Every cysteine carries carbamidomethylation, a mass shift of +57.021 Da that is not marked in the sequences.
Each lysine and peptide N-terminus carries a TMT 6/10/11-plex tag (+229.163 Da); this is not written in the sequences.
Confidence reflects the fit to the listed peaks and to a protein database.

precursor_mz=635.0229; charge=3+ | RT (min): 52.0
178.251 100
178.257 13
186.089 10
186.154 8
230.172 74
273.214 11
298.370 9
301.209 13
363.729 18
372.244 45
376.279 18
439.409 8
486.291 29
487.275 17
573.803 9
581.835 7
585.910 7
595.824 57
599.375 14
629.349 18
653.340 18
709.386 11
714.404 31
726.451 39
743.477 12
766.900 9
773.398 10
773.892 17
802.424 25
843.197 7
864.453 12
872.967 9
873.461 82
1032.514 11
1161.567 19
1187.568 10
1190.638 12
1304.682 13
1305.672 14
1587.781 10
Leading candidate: AANINSGSSEPNRK 99%
Chemical formula: C73[13C]8H137N23[15N]2O27
Theoretical neutral mass: 1902.0325 Da
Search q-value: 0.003
Source protein: Large ribosomal subunit protein uL11 (rplK, B8G1V0)
Residues: 82-95
Organism: Desulfitobacterium hafniense
Order not fixed by the main ion series: S6-E10, P11-R13
Fragment assignments:
178.251 100 ?
178.257 13 ?
186.089 10 ?
186.154 8 ?
230.172 74 cleaved tag
273.214 11 a(1)
298.370 9 ?
301.209 13 b(1)
363.729 18 y(4)-17^2
372.244 45 b(2)
376.279 18 y(1)
439.409 8 ?
486.291 29 b(3)
487.275 17 ?
573.803 9 ?
581.835 7 ?
585.910 7 ?
595.824 57 y(9)^2
599.375 14 b(4)
629.349 18 parent-17^3
653.340 18 ?
709.386 11 y(11)^2
714.404 31 ?
726.451 39 y(4)-17
743.477 12 y(4)
766.900 9 ?
773.398 10 ?
773.892 17 ?
802.424 25 ?
843.197 7 ?
864.453 12 ?
872.967 9 ?
873.461 82 ?
1032.514 11 ?
1161.567 19 ?
1187.568 10 ?
1190.638 12 y(9)
1304.682 13 y(10)
1305.672 14 ?
1587.781 10 ?

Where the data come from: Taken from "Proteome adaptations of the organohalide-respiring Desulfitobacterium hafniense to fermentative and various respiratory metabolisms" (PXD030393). The material is from Desulfitobacterium hafniense DCB-2. Sample details: strain: DCB-2; material: cells; extract: OFF-Gel peptide fraction; fraction: 11. Proteins were subjected to digestion with trypsin. The peptide ions were fragmented by HCD; the mass spectrometer was Orbitrap Fusion Lumos.